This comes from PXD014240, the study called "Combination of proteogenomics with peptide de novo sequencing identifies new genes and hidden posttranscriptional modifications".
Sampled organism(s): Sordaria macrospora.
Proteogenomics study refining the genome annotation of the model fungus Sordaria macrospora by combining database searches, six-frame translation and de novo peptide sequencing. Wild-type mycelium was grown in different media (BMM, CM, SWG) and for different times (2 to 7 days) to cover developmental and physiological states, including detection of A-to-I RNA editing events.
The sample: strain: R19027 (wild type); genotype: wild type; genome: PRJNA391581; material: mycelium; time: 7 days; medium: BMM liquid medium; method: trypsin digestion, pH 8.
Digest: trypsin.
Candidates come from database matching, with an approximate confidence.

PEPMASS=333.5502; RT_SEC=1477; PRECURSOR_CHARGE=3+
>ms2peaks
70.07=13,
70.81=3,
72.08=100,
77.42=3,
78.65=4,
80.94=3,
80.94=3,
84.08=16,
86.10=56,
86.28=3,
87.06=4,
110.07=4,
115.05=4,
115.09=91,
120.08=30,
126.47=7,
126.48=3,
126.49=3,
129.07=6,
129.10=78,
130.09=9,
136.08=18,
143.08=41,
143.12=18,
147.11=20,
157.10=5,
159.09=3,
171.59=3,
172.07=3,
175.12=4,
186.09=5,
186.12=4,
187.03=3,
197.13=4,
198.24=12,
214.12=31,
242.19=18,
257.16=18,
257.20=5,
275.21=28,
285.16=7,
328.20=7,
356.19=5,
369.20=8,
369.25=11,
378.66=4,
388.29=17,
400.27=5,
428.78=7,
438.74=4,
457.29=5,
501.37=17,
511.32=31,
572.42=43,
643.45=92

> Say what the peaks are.
147.11 = y1 +K, 275.21 = y2 +K, 388.29 = y3 +L, 501.37 = y4 +L, 572.42 = y5 +A, 643.45 = y6 +A, 400.27 = y8++ +GV, 428.78 = y9++ +G, 143.08 = b2 +AA, 356.19 = b5 +GGV, 129.10 = y1-H2O, 130.09 = y1-NH3, 257.20 = y2-H2O, 115.09 = a2, 328.20 = a5, 87.06 = internal GG-CO, 115.05 = internal GG, 129.07 = internal AG, 157.10 = internal GV, 186.09 = internal AGG, 214.12 = internal GGV, 242.19 = internal LK, 285.16 = internal AGGV, 369.25 = internal AALL, 72.08 = imm. V, 84.08 = imm. K-NH3, 86.10 = imm. L/I

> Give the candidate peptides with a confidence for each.
AAGGVAALLKK (99%)

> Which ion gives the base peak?
It is imm. V at m/z 72.08: the immonium ion of valine.

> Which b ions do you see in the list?
b2 and b5.

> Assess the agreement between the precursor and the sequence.
Calc. m/z 333.5501, error +0.4 ppm.

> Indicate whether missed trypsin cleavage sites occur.
The count is 1, after K10.